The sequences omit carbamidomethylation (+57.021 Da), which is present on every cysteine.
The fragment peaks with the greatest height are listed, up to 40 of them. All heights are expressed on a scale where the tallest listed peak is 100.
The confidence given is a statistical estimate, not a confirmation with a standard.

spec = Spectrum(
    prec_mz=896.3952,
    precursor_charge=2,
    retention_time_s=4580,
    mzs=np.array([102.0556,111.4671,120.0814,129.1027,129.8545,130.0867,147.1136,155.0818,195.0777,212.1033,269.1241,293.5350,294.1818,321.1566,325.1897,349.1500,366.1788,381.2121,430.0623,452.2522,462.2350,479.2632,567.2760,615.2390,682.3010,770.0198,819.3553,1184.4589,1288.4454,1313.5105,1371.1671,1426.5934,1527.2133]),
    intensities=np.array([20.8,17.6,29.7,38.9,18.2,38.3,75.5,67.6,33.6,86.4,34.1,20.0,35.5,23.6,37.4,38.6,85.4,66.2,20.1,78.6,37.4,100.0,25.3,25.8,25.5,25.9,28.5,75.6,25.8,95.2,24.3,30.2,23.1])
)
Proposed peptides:
1) PGPNIESGNEDDDASFK (confident, 99%)
Modifications: none
Elemental formula: C74H110N20O32
Theoretical neutral mass: 1790.7595 Da
Explained intensity: 82%
Observed mass: 1790.776 Da
Identified fragments: 102.0556 Imm-E | 120.0814 Imm-F | 129.1027 y1-H2O | 130.0867 y1-NH3 | 147.1136 y1 | 155.0818 b2 | 212.1033 int PN | 269.1241 int GPN | 294.1818 y2 | 325.1897 int PNI | 349.1500 b4-NH3 | 366.1788 b4 | 381.2121 y3 | 452.2522 y4 | 462.2350 b5-NH3 | 479.2632 b5 | 567.2760 y5 | 682.3010 y6 | 819.3553 y15 2+ | 1184.4589 y11 | 1313.5105 y12 | 1426.5934 y13

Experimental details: The analysed material came from Homo sapiens. The sample: method: Q Exactive, LC-MS/MS. The digesting enzyme was trypsin. Peptide fragmentation: HCD.